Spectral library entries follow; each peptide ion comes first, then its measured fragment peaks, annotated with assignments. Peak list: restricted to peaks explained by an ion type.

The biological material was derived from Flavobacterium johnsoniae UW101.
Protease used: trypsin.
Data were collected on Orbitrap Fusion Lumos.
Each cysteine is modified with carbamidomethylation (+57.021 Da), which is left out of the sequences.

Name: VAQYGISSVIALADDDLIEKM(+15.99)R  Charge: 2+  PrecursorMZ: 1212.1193
[
175.118 (31) "y1",
299.171 (73) "b3",
450.247 (21) "y3",
519.256 (40) "b5",
632.339 (36) "b6",
741.460 (33) "y6-CH4SO",
788.386 (21) "b8-H2O",
805.461 (31) "y6",
856.486 (47) "y7-CH4SO",
920.485 (27) "y7",
971.510 (24) "y8-CH4SO",
1086.540 (37) "y9-CH4SO",
1150.530 (31) "y9",
1157.577 (86) "y10-CH4SO",
1221.570 (58) "y10",
1270.656 (54) "y11-CH4SO",
1334.660 (33) "y11",
1341.697 (100) "y12-CH4SO",
1405.693 (61) "y12",
1454.781 (97) "y13-CH4SO",
1518.777 (37) "y13",
1519.786 (62) "y13 iso1",
1727.913 (42) "y16-CH4SO",
1728.918 (66) "y16-CH4SO iso1"
]
Posterior probability: 0.99

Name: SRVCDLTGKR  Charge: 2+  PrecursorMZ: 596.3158
[
175.118 (100) "y1",
186.123 (15) "internal GK",
227.113 (41) "b2-NH3",
574.365 (73) "y5",
587.804 (97) "parent-NH3++",
618.265 (78) "b5",
731.350 (21) "b6",
849.424 (33) "y7",
948.490 (38) "y8",
1017.512 (83) "b9"
]
Posterior probability: 0.99

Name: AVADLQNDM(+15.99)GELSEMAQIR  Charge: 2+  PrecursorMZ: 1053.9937
[
171.113 (54) "b2",
175.119 (46) "y1",
229.118 (15) "internal DL",
242.150 (37) "b3",
286.139 (23) "internal VAD",
288.203 (41) "y2",
339.167 (20) "b4-H2O",
357.177 (51) "b4",
416.263 (28) "y3",
442.266 (16) "a5",
470.260 (16) "b5",
487.301 (49) "y4",
618.341 (56) "y5",
747.383 (55) "y6",
834.415 (99) "y7",
947.499 (98) "y8",
1076.536 (25) "y9",
1115.550 (14) "y10-H2O",
1133.561 (100) "y10",
1216.599 (52) "y11-CH4SO",
1331.627 (45) "y12-CH4SO",
1395.628 (22) "y12",
1445.673 (100) "y13-CH4SO",
1509.668 (31) "y13"
]
Posterior probability: 0.99